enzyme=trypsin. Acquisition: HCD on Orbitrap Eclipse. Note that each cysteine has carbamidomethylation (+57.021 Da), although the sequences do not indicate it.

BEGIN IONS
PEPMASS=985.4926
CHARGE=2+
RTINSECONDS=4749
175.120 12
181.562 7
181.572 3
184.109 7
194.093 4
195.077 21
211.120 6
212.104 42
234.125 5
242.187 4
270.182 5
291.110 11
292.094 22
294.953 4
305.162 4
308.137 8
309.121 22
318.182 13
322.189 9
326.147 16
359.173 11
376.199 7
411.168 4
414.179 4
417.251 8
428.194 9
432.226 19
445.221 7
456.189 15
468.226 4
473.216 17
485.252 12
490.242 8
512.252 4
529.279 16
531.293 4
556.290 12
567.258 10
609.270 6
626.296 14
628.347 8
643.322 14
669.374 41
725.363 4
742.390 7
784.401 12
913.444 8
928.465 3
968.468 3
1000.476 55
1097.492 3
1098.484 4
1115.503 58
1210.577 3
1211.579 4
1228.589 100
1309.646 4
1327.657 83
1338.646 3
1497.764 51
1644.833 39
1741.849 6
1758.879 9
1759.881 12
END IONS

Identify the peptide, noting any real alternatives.
NPNFK(ac)VLDSEDLAYFR (prob. 99%)

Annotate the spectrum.
175.120 [y1], 184.109 [a2], 194.093 [b2-H2O], 195.077 [b2-NH3], 212.104 [b2], 242.187 [internal K(ac)V-CO], 270.182 [internal K(ac)V], 305.162 [y2-NH3], 308.137 [b3-H2O], 309.121 [b3-NH3], 318.182 [internal FK(ac)], 322.189 [y2], 326.147 [b3], 359.173 [internal PNF], 417.251 [internal FK(ac)V], 432.226 [internal NFK(ac)], 445.221 [a4], 456.189 [b4-NH3], 468.226 [y3-NH3], 473.216 [b4], 485.252 [y3], 529.279 [internal PNFK(ac)], 531.293 [internal NFK(ac)V], 556.290 [y4], 626.296 [b5-NH3], 628.347 [internal PNFK(ac)V], 643.322 [b5], 669.374 [y5], 725.363 [b6-NH3], 742.390 [b6], 784.401 [y6], 913.444 [y7], 928.465 [y15++], 1000.476 [y8], 1097.492 [y9-H2O], 1098.484 [y9-NH3], 1115.503 [y9], 1210.577 [y10-H2O], 1211.579 [y10-H2O isotope], 1228.589 [y10], 1309.646 [y11-H2O], 1327.657 [y11], 1497.764 [y12], 1644.833 [y13], 1741.849 [y14-NH3], 1758.879 [y14], 1759.881 [y14 isotope]

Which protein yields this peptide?
D-2-hydroxyglutarate--pyruvate transhydrogenase DLD3 (DLD3, P39976), residues 21 to 36.

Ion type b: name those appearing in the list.
b2, b3, b4, b5 and b6.